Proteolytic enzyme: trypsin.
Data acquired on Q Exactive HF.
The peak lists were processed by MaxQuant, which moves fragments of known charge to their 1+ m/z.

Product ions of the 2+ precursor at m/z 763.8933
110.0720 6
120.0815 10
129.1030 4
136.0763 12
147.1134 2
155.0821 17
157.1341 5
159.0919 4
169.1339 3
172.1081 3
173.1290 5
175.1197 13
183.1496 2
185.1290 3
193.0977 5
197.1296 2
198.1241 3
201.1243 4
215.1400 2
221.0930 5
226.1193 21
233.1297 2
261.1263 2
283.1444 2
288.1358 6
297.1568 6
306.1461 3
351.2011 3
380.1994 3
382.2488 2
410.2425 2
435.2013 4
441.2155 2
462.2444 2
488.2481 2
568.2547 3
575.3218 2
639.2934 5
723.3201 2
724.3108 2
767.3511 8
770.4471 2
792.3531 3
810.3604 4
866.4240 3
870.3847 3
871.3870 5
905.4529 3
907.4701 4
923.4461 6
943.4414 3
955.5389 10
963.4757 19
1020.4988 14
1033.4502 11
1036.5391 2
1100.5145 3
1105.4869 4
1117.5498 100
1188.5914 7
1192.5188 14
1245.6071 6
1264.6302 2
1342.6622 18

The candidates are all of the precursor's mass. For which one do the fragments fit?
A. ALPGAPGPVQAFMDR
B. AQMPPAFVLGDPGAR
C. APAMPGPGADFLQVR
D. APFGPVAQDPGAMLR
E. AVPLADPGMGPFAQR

Candidate A: ALPGAPGPVQAFMDR. Matched b and y fragment ions: 13 for A, 1 for B, 1 for C, 2 for D and 1 for E.

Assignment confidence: very high, 99%
Assignments: 120.0815: imm(F), 155.0821: int PG, 157.1341: a2, 169.1339: int PV-CO, 175.1197: y1, 185.1290: b2, 197.1296: int PV, 226.1193: int PGA, 351.2011: int PGPV, 382.2488: a5, 410.2425: b5, 568.2547: y4, 639.2934: y5, 767.3511: y6, 866.4240: y7, 963.4757: y8, 1020.4988: y9, 1100.5145: y10-NH3, 1117.5498: y10, 1188.5914: y11, 1245.6071: y12, 1342.6622: y13